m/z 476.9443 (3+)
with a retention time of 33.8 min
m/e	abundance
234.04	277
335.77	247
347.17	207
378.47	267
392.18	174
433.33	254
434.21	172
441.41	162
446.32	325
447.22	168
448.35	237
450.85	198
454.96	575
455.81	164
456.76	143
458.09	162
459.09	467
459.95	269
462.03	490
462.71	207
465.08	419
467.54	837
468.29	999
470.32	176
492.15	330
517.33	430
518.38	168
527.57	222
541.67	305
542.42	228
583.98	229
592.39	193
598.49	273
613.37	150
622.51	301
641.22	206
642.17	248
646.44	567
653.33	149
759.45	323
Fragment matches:
234.04: y(2)
347.17: y(3)
446.32: y(4)
517.33: y(5)
646.44: y(6)
759.45: y(7)
622.51: y(11)++
470.32: b(3)
335.77: b(5)++
392.18: b(6)++
492.15: b(8)++
541.67: b(9)++
598.49: b(10)++
642.17: b(11)++
653.33: b(5)-NH3
518.38: y(5) iso1
Suggested sequence: (+57.02)-KRQAELEAVISK 0.80
Precursor neutral mass: 1427.811 Da

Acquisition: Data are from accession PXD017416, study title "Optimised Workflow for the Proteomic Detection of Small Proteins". Derived from Bacillus subtilis subsp. subtilis str. 168. Digestion was done with trypsin. Fragmentation by CID. Fragment tolerance: 0.5 m/z.